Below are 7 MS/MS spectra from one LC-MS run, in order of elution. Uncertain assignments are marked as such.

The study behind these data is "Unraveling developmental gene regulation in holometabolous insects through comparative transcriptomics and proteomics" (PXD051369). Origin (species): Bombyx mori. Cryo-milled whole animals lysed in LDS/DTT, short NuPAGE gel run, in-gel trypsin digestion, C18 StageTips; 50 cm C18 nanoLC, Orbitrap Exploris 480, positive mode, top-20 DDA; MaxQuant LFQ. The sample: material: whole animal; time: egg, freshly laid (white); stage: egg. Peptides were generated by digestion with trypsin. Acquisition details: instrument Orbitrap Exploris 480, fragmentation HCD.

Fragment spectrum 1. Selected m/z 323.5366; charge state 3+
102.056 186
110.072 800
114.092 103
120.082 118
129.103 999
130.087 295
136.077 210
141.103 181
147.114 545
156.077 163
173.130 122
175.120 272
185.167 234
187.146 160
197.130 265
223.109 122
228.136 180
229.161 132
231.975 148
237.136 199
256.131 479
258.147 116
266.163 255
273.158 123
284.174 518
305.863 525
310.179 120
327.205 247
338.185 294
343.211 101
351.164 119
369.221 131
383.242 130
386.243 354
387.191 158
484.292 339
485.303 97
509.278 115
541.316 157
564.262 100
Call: SK[+57.0215]LVTVHK
Match confidence: weak
Competing matches: [+57.0215]-SKLVTVHK (very weak)
Neutral mass: 967.588 Da
Annotation, taking the likeliest candidate:
102.056 186 ?
110.072 800 imm H
114.092 103 ?
120.082 118 ?
129.103 999 y1-H2O
130.087 295 y1-NH3
136.077 210 ?
141.103 181 ?
147.114 545 y1
156.077 163 ?
173.130 122 ?
175.120 272 ?
185.167 234 ?
187.146 160 ?
197.130 265 ?
223.109 122 ?
228.136 180 ?
229.161 132 ?
231.975 148 ?
237.136 199 ?
256.131 479 b2-NH3
258.147 116 ?
266.163 255 y2-H2O
273.158 123 b2
284.174 518 y2
305.863 525 ?
310.179 120 ?
327.205 247 ?
338.185 294 internal TVH
343.211 101 ?
351.164 119 ?
369.221 131 ?
383.242 130 y3
386.243 354 b3
387.191 158 ?
484.292 339 y4
485.303 97 ?
509.278 115 ?
541.316 157 ?
564.262 100 ?

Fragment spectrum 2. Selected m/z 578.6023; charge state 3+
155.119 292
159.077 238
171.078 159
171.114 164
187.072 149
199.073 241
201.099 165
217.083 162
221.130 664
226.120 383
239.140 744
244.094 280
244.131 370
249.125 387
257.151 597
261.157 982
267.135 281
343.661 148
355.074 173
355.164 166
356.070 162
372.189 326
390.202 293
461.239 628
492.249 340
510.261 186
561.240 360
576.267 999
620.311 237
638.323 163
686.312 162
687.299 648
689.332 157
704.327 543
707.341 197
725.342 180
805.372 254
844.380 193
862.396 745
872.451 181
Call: [+42.0106]-EIKDQSEGTQDAENK
Match confidence: moderate
Competing matches: EIK[+42.0106]DQSEGTQDAENK (very weak)
Source protein: Heat shock protein 20.8 (Hsp20.8A, Q9GN07)
Protein positions: 172-186
Neutral mass: 1732.785 Da
Annotation, taking the likeliest candidate:
155.119 292 ?
159.077 238 internal GT
171.078 159 ?
171.114 164 ?
187.072 149 internal EG
199.073 241 internal SE-H2O
201.099 165 ?
217.083 162 internal SE
221.130 664 ?
226.120 383 ?
239.140 744 ?
244.094 280 internal DQ
244.131 370 y2-NH3
249.125 387 ?
257.151 597 a2
261.157 982 y2
267.135 281 b2-H2O
343.661 148 y6-H2O(2+)
355.074 173 ?
355.164 166 ?
356.070 162 ?
372.189 326 b6(2+)
390.202 293 y3
461.239 628 y4
492.249 340 ?
510.261 186 b4-H2O
561.240 360 ?
576.267 999 y5
620.311 237 ?
638.323 163 b5-H2O
686.312 162 y6-H2O
687.299 648 y6-NH3
689.332 157 ?
704.327 543 y6
707.341 197 ?
725.342 180 ?
805.372 254 y7
844.380 193 y8-H2O
862.396 745 y8
872.451 181 ?

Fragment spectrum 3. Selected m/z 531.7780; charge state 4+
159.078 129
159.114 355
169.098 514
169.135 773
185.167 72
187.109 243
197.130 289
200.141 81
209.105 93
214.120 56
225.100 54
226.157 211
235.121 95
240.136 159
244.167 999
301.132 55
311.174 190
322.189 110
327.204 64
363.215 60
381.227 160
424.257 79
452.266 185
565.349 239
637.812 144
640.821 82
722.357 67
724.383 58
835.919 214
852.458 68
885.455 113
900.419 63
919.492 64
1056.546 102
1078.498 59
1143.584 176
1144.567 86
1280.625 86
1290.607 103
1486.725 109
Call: VSAPVNLYHSHD[-18.0106]AWLAHPK
Match confidence: strong
Molecular formula: C99H142N28O25
Theoretical neutral mass: 2123.0701 Da
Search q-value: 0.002
Source protein: Egg-specific protein (693022, Q17219)
Protein positions: 490-508
Neutral mass: 2123.083 Da
Stretches of unproven order: V1-S2, A3-P4, N6-L7, D12-W14, P18-K19
Annotation:
159.078 129 internal SA
159.114 355 a2
169.098 514 b2-H2O
169.135 773 internal PV-CO
185.167 72 ?
187.109 243 b2
197.130 289 internal PV
200.141 81 ?
209.105 93 internal AH
214.120 56 internal VN
225.100 54 internal HS
226.157 211 y2-H2O
235.121 95 internal HP
240.136 159 b3-H2O
244.167 999 y2
301.132 55 internal YH
311.174 190 internal PVN
322.189 110 internal LAH
327.204 64 internal VNL
363.215 60 y3-H2O
381.227 160 y3
424.257 79 internal PVNL
452.266 185 y4
565.349 239 y5
637.812 144 ?
640.821 82 y11(2+)
722.357 67 y12(2+)
724.383 58 internal PVNLYH
835.919 214 y14(2+)
852.458 68 ?
885.455 113 y15(2+)
900.419 63 ?
919.492 64 y8
1056.546 102 y9
1078.498 59 ?
1143.584 176 y10
1144.567 86 ?
1280.625 86 y11
1290.607 103 ?
1486.725 109 ?

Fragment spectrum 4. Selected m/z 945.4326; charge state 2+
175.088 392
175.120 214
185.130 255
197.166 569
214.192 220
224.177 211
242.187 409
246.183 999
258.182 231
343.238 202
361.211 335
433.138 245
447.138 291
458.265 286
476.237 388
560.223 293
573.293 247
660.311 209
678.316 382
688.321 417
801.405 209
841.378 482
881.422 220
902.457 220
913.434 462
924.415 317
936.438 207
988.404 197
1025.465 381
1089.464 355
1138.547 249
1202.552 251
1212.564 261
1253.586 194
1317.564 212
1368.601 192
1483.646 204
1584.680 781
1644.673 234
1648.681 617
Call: KITDDDLTM[+15.9949]YW[+15.9949]DDVK
Match confidence: strong
Molecular formula: C82H124N18O31S
Theoretical neutral mass: 1888.8401 Da
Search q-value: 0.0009
Neutral mass: 1888.851 Da
Stretches of unproven order: K1-I2, V14-K15
Annotation:
175.088 392 ?
175.120 214 ?
185.130 255 ?
197.166 569 ?
214.192 220 a2
224.177 211 b2-H2O
242.187 409 b2
246.183 999 y2
258.182 231 ?
343.238 202 b3
361.211 335 y3
433.138 245 internal W[+15.9949]DD
447.138 291 internal TDDD
458.265 286 b4
476.237 388 y4
560.223 293 ?
573.293 247 b5
660.311 209 y5-H2O
678.316 382 y5
688.321 417 b6
801.405 209 b7
841.378 482 y6
881.422 220 ?
902.457 220 b8
913.434 462 precursor-CH4SO(2+)
924.415 317 y7-CH4SO
936.438 207 precursor-H2O(2+)
988.404 197 ?
1025.465 381 y8-CH4SO
1089.464 355 y8
1138.547 249 y9-CH4SO
1202.552 251 y9
1212.564 261 b10
1253.586 194 y10-CH4SO
1317.564 212 y10
1368.601 192 y11-CH4SO
1483.646 204 ?
1584.680 781 y13-CH4SO
1644.673 234 b13
1648.681 617 y13

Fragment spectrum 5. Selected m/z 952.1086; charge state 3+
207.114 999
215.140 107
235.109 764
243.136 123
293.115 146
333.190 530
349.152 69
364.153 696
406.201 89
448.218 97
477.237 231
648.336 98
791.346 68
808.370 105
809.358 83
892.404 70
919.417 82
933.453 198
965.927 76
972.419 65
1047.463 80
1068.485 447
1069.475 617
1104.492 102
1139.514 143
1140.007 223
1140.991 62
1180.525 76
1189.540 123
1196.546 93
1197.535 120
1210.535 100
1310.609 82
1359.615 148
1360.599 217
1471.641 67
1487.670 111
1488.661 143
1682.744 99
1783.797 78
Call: AYELVANYFTGHQYQ[+0.9840]PYC[+57.0215]SIDGTR
Match confidence: weak
Competing matches: AYELVANYFTGHQ[+0.9840]YQPYC[+57.0215]SIDGTR (very weak)
Neutral mass: 2853.304 Da
Annotation, taking the likeliest candidate:
207.114 999 a2
215.140 107 internal EL-CO
235.109 764 b2
243.136 123 internal EL
293.115 146 internal YE
333.190 530 y3
349.152 69 internal ANY
364.153 696 b3
406.201 89 internal YEL
448.218 97 y4
477.237 231 b4
648.336 98 y6
791.346 68 y7-NH3
808.370 105 y7
809.358 83 ?
892.404 70 y15(2+)
919.417 82 ?
933.453 198 b16-H2O(2+)
965.927 76 y16(2+)
972.419 65 ?
1047.463 80 y17(2+)
1068.485 447 y9
1069.475 617 ?
1104.492 102 y18(2+)
1139.514 143 ?
1140.007 223 y19(2+)
1140.991 62 ?
1180.525 76 y20-H2O(2+)
1189.540 123 y20(2+)
1196.546 93 ?
1197.535 120 y10
1210.535 100 ?
1310.609 82 y22(2+)
1359.615 148 ?
1360.599 217 y11
1471.641 67 y12-NH3
1487.670 111 ?
1488.661 143 y12
1682.744 99 y14
1783.797 78 y15

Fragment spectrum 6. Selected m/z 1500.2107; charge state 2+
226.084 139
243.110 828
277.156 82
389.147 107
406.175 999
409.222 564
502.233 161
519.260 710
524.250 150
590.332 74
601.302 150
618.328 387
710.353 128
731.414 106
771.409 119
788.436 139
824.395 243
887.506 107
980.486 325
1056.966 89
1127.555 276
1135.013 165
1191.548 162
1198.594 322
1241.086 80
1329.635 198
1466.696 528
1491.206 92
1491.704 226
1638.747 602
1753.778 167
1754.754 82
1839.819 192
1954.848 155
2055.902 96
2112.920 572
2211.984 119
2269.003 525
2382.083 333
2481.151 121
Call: QYLVLGVGTNW[+15.9949]NGDHMAFGVNSVDSFR
Match confidence: strong
Molecular formula: C133H195N37O41S
Theoretical neutral mass: 2998.4032 Da
Neutral mass: 2998.407 Da
Stretches of unproven order: Q1-N10, W11-N12, G13-D14, G19-V20, S22-V23, S25-R27
Annotation:
226.084 139 ?
243.110 828 ?
277.156 82 ?
389.147 107 ?
406.175 999 ?
409.222 564 y3
502.233 161 ?
519.260 710 ?
524.250 150 y4
590.332 74 ?
601.302 150 ?
618.328 387 ?
710.353 128 y6
731.414 106 ?
771.409 119 ?
788.436 139 ?
824.395 243 y7
887.506 107 ?
980.486 325 y9
1056.966 89 ?
1127.555 276 y10
1135.013 165 ?
1191.548 162 ?
1198.594 322 y11
1241.086 80 ?
1329.635 198 y12
1466.696 528 y13
1491.206 92 precursor-H2O(2+)
1491.704 226 precursor-NH3(2+)
1638.747 602 y15
1753.778 167 ?
1754.754 82 ?
1839.819 192 ?
1954.848 155 y17
2055.902 96 ?
2112.920 572 ?
2211.984 119 ?
2269.003 525 ?
2382.083 333 ?
2481.151 121 ?

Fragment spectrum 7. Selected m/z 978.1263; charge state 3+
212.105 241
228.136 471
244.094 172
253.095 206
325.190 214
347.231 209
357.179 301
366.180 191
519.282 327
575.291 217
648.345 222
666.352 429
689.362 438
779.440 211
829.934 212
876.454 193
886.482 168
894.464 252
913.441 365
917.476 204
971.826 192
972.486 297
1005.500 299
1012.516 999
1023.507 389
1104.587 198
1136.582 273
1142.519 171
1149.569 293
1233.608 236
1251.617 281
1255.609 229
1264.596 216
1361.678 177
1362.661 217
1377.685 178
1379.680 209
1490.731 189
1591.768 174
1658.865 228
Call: NIEM[+15.9949]ASGPNSPVQTE[-18.0106]QDIEDIFGDSLK
Match confidence: very weak
Competing matches: NIEM[+15.9949]ASGPNSPVQT[-18.0106]EQDIEDIFGDSLK (very weak)
Neutral mass: 2931.357 Da
Annotation, taking the likeliest candidate:
212.105 241 internal PN
228.136 471 b2
244.094 172 internal QD
253.095 206 ?
325.190 214 internal PVQ
347.231 209 y3
357.179 301 b3
366.180 191 ?
519.282 327 y5
575.291 217 ?
648.345 222 y6-H2O
666.352 429 y6
689.362 438 ?
779.440 211 y7
829.934 212 ?
876.454 193 y8-H2O
886.482 168 ?
894.464 252 y8
913.441 365 ?
917.476 204 ?
971.826 192 ?
972.486 297 ?
1005.500 299 y9-H2O
1012.516 999 ?
1023.507 389 y9
1104.587 198 ?
1136.582 273 y10
1142.519 171 ?
1149.569 293 b12-CH4SO
1233.608 236 y11-H2O
1251.617 281 y11
1255.609 229 ?
1264.596 216 ?
1361.678 177 y12-H2O
1362.661 217 y12-NH3
1377.685 178 ?
1379.680 209 y12
1490.731 189 ?
1591.768 174 y14
1658.865 228 ?